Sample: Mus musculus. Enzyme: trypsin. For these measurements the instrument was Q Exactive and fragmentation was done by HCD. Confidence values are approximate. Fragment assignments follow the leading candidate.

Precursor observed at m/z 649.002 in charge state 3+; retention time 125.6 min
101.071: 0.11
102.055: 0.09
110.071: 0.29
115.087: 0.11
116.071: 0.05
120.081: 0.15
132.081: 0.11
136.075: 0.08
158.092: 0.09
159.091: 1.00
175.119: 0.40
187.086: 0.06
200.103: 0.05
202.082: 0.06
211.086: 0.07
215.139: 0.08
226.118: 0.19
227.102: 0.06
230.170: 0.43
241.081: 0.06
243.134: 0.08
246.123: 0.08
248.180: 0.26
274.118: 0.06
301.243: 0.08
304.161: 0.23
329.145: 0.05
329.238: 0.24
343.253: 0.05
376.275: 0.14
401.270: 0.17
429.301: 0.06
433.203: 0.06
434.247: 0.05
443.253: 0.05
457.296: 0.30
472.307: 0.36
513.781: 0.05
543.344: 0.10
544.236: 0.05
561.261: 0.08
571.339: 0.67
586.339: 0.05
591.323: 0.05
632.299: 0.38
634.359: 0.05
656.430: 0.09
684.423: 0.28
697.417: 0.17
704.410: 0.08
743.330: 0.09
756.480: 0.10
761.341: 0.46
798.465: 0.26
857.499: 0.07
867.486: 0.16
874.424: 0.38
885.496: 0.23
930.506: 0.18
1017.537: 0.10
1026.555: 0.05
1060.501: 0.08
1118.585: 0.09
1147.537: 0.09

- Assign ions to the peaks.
  y1 +R	175.119
y2 +E	304.161
y3 +E	433.203
y4 +Q	561.261
y5 +A	632.299
y6 +E	761.341
y7 +L	874.424
y8 +W	1060.501
y9 +S	1147.537
b1 +(+229.16)-V	329.238
b2 +Q	457.296
b3 +N	571.339
b4 +L	684.423
b5 +N	798.465
b6 +S	885.496
y1-NH3	158.092
y4-NH3	544.236
y6-H2O	743.330
b6-H2O	867.486
a1	301.243
a2	429.301
a3	543.344
a4	656.430
a6	857.499
int AQ	200.103
int NS	202.082
int LE-CO	215.139
int LE	243.134
int SW-CO	246.123
int SW	274.118
int EAQ	329.145
Q immonium	101.071
E immonium	102.055
W immonium	159.091
intact tag	230.170

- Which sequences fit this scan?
  (+229.16)-VQNLNSWLEAQEER
Probability: 0.99